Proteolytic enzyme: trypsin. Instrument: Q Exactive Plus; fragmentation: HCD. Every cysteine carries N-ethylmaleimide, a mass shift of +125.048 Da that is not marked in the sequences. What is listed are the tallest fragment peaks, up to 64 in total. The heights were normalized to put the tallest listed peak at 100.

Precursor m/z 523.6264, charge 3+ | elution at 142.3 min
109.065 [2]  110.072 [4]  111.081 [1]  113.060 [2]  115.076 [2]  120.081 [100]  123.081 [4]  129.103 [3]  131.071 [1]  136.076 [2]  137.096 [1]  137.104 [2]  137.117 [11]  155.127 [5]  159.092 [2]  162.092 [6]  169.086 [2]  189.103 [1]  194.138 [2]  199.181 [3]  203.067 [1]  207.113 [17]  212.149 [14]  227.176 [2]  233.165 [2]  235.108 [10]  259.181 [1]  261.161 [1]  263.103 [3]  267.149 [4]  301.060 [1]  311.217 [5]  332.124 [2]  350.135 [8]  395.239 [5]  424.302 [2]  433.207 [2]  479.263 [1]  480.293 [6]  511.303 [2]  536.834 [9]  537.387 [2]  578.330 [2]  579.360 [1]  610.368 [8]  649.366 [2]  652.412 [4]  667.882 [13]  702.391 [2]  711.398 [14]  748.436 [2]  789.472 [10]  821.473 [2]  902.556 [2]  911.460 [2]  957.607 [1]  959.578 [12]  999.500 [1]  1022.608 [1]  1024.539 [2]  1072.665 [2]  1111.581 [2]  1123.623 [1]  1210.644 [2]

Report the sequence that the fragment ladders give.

In neutral form, the 3+ precursor at m/z 523.6264 has a mass of 1567.857 Da.

y ladder, starting at 19.018 for water plus a proton, read from the C-terminus:
y1 155.127: +136.109 = K(+8.01)
y2 212.149: +57.022 = G
y3 311.217: +99.068 = V
y4 424.302: +113.085 = L/I
y5 537.387: +113.085 = L/I
y6 652.412: +115.025 = D
y7 789.472: +137.060 = H
y8 902.556: +113.084 = L/I
y9 959.578: +57.022 = G
y10 1072.665: +113.087 = L/I
MH+ - last y ion: 496.20 = residues left unassigned

b ladder, starting at 1.007 for a proton, read from the N-terminus:
b2 235.108: +234.101 = a gap that may be A + Y, or F + S, or H + P (this step gives no order)
b3 350.135: +115.027 = D

b 350.135 plus y 1072.665 differs from the neutral mass plus two protons by 147.07 = F

From these steps alone: [gap 234.101]DFLGLHDLLVGK[Label:13C(6)15N(2)]. L = Leu or Ile.

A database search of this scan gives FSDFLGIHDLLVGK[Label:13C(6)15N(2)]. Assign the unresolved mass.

FS accounts for the 234.101 gap (calc. 234.100).
The whole peptide comes to 1567.849 Da, against 1567.857 measured.

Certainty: 0.99
What each peak is:
mz,ion
110.072,imm. H
120.081,imm. F
137.117,y1-H2O
155.127,y1
194.138,y2-H2O
199.181,int(LL-CO)
203.067,int(SD)
207.113,a2
212.149,y2
227.176,int(LL)
233.165,int(FL-CO)
235.108,b2
261.161,int(FL)
263.103,int(DF)
311.217,y3
332.124,b3-H2O
350.135,b3
395.239,y7^2
424.302,y4
433.207,int(DFLG)
479.263,int(IHDL)
480.293,y9^2
536.834,y10^2
537.387,y5
610.368,y11^2
652.412,y6
667.882,y12^2
702.391,y13-H2O^2
711.398,y13^2
789.472,y7
902.556,y8
959.578,y9
1072.665,y10